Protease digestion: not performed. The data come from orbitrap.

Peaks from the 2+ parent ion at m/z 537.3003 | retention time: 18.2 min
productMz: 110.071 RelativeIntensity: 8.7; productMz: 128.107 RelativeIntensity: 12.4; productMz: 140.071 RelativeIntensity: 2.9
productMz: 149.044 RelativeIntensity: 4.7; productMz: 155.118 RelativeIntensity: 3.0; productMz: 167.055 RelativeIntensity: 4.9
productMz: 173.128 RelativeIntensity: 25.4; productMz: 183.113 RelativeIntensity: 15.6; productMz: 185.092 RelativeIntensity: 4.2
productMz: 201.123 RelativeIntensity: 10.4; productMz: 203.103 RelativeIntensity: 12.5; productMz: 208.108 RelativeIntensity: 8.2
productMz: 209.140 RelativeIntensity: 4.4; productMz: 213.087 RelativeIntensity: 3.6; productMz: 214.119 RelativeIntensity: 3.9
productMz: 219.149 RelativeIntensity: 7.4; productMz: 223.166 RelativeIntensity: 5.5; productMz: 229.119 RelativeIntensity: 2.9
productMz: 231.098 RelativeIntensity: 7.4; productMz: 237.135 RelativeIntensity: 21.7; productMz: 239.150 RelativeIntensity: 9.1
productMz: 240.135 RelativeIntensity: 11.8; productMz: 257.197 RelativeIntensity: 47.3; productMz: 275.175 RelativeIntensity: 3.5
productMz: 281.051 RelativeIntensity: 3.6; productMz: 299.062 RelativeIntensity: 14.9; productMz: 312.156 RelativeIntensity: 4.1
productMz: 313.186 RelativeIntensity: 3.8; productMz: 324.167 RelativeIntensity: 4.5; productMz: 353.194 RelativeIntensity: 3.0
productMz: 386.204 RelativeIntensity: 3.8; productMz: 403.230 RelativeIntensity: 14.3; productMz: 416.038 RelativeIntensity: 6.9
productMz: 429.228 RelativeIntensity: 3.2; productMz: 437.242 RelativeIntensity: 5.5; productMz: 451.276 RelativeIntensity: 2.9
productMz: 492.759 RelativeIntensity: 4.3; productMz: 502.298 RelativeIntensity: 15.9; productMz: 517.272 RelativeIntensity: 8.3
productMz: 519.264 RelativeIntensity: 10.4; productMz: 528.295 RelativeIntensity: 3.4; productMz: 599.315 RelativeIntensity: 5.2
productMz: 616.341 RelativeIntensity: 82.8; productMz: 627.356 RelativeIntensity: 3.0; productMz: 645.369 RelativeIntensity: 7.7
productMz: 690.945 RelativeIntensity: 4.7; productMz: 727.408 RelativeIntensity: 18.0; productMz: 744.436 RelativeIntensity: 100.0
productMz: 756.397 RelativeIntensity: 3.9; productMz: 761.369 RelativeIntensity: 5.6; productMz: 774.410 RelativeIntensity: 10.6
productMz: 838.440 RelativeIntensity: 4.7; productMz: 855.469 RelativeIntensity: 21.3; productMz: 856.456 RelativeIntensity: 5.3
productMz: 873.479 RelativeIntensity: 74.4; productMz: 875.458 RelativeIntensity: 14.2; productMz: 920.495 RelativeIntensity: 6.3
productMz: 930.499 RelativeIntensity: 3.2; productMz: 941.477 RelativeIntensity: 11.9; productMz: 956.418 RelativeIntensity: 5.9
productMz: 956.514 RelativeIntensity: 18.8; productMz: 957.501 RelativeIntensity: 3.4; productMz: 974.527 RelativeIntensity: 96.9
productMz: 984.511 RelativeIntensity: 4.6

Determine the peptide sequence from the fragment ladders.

Precursor at m/z 537.3003 and 2+, hence neutral mass 1072.586 Da.

y series, C-terminal residue first, counted from water plus a proton (19.018):
y ion 403.230: +384.212 = a gap that this step does not resolve
y ion 502.298: +99.068 = V
y ion 616.341: +114.043 = N
y ion 744.436: +128.095 = K
y ion 873.479: +129.043 = E
y ion 974.527: +101.048 = T
Subtracting the last y ion from MH+: 99.07 = V

b ions: N-terminus first, starting mass one proton (1.007):
b2 201.123: +200.116 = perhaps L/I + S, or T + V (order unknown)
b ion 956.514: +755.391 = a gap that this step does not resolve
Spacing between the final b ion and MH+ minus water: 99.07 = V

Given the precursor mass, the b ion at 956.514 and the y ion at 403.230 break bonds that are 285.14 apart: perhaps E + R, or V + W (order unknown)

From these steps alone: VTEKNV[gap 285.14]V.

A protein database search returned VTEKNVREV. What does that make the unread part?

- RE: calculated 285.144, observed 285.14
Calculated mass 1072.588 Da; observed 1072.586 Da.

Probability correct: 0.99
Marked peaks: y6 (744.44), y8 (974.53), y5 (616.34), y7 (873.48), a2 (173.13), y7-H2O (855.47), b8 (956.51), y6-NH3 (727.41), y4 (502.30), b2-H2O (183.11), y3 (403.23), int TE-CO (203.10), b2 (201.12), int TE (231.10), y7++ (437.24), y7-NH3 (856.46), y5-NH3 (599.32), b3-H2O (312.16), int NV (214.12), y3-NH3 (386.20), int TE-H2O (213.09), y8-NH3 (957.50), precursor-H2O++ (528.30), y2-H2O (229.12)